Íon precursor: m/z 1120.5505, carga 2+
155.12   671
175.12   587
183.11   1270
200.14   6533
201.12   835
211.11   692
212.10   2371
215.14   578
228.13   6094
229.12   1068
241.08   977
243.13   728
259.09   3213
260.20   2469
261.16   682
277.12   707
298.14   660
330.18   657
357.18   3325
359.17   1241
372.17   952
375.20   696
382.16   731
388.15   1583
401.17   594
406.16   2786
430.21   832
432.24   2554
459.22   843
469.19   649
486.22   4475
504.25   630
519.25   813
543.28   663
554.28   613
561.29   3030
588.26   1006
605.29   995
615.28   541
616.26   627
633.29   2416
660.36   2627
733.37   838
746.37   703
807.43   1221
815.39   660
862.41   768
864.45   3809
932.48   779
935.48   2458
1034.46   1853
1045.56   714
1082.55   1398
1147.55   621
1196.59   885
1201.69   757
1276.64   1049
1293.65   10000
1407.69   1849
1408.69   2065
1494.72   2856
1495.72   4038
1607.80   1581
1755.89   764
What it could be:
1. NIEEFLSNPNFAGFVEGDIK	near certain
Molecular formula: C102H150N24O33
Calculated monoisotopic mass: 2239.0797 Da
Intensity explained: 86%
Bonds covered: 16 of 19
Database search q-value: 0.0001
From protein: NAD-dependent epimerase/dehydratase (Cthe_2220, A3DHJ3)
Position in protein: 40-59
Order taken from the database: N1-I2, G17-D18, I19-K20
Identified fragments:
y12 1293.65
a2 200.14
b2 228.13
b4 486.22
y14 13C 1495.72
y8 864.45
b3 357.18
int EE 259.09
y5 561.29
y14 1494.72
int EEF 406.16
y6 660.36
y4 432.24
y2 260.20
y9 935.48
b5 633.29
int NP 212.10
y13 13C 1408.69
y13 1407.69
int EEF-H2O 388.15
y15 1607.80
y10 1082.55
int LS-H2O 183.11
int PNF 359.17
y7 807.43
int VE 229.12
a5 605.29
int EE-H2O 241.08
int IEE 372.17
y11 1196.59
int LS 201.12
int PNFA 430.21
int IEEF 519.25
int IE 243.13
int EF 277.12
b6 746.37
int AGFV 375.20
b2-NH3 211.11
int FL 261.16
y5-H2O 543.28
b7-H2O 815.39
b4-NH3 469.19
b5-NH3 616.26
int VEGD 401.17
int IE-CO 215.14
b5-H2O 615.28

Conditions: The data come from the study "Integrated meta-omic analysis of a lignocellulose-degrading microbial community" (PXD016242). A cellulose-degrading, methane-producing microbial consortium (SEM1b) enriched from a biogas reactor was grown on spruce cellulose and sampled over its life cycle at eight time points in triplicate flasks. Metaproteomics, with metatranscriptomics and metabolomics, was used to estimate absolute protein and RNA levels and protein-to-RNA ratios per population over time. The digestion used trypsin. Instrument = Q Exactive; fragmentation = HCD.